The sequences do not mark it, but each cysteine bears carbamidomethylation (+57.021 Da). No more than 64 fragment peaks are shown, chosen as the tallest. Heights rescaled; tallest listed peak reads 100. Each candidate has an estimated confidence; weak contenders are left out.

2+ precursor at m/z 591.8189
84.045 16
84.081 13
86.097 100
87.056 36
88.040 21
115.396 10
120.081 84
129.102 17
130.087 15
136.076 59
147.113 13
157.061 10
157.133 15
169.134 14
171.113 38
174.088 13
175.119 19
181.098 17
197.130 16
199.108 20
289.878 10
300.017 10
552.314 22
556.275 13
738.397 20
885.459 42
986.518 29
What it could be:
1) VPTFWYTLR (0.99)
PTMs: none | Theoretical neutral mass: 1181.6233 Da | Error: -0.1 ppm | Bonds covered: 5 of 8 | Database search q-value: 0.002 | Protein: Glucan 1,3-beta-glucosidase (SMACR_08936, A0A8S8ZNZ9)
Fragment annotation:
84.045 16 none
84.081 13 none
86.097 100 imm. L/I
87.056 36 none
88.040 21 none
115.396 10 none
120.081 84 imm. F
129.102 17 none
130.087 15 none
136.076 59 imm. Y
147.113 13 none
157.061 10 none
157.133 15 none
169.134 14 a2
171.113 38 internal-PT-CO
174.088 13 none
175.119 19 y1
181.098 17 internal-PT-H2O
197.130 16 b2
199.108 20 internal-PT
289.878 10 none
300.017 10 none
552.314 22 y4
556.275 13 none
738.397 20 y5
885.459 42 y6
986.518 29 y7

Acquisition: Sample organism: Sordaria macrospora. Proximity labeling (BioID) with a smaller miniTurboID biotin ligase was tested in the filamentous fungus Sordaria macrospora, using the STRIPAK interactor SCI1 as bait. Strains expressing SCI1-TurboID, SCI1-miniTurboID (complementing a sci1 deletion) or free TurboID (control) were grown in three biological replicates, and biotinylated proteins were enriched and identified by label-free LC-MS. Conditions of this sample: material: mycelium, biotin affinity-enriched proteins; medium: Biomalt maize medium. Peptides were produced with trypsin as the protease. Instrument used: Q Exactive HF. Fragment peaks have been charge-reduced to 1+ wherever their charge could be determined.